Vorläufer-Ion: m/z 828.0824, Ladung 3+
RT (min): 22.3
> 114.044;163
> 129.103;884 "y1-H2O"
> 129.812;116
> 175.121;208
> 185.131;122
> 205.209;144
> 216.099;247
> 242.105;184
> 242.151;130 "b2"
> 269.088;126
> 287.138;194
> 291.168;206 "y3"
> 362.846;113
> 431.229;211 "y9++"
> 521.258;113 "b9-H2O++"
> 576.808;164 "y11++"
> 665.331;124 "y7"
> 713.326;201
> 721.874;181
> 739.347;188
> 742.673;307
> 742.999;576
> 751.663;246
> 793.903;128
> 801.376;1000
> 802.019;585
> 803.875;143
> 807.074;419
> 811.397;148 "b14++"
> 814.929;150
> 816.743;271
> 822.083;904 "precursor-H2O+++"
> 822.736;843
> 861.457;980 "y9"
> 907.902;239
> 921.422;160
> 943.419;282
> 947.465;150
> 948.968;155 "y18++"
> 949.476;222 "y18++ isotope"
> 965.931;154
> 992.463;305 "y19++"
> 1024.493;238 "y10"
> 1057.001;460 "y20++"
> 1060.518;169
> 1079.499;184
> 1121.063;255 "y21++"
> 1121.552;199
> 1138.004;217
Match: QLKESPW(diox)ASAAEKYPVGSMVSGK, 0.35
Measured neutral mass: 2481.225 Da

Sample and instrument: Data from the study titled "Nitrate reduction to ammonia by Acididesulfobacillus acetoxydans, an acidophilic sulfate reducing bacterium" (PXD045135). Species: Acididesulfobacillus acetoxydans. Sample details: strain: DSM 29876; material: cells; medium: anoxic basal medium with glycerol and yeast extract; time: mid-exponential phase; treatment: sulfate as electron acceptor (20 mM sulfate). Enzyme used for proteolysis: trypsin. The fragmentation method was HCD, and the measurements were made on Orbitrap Exploris 480.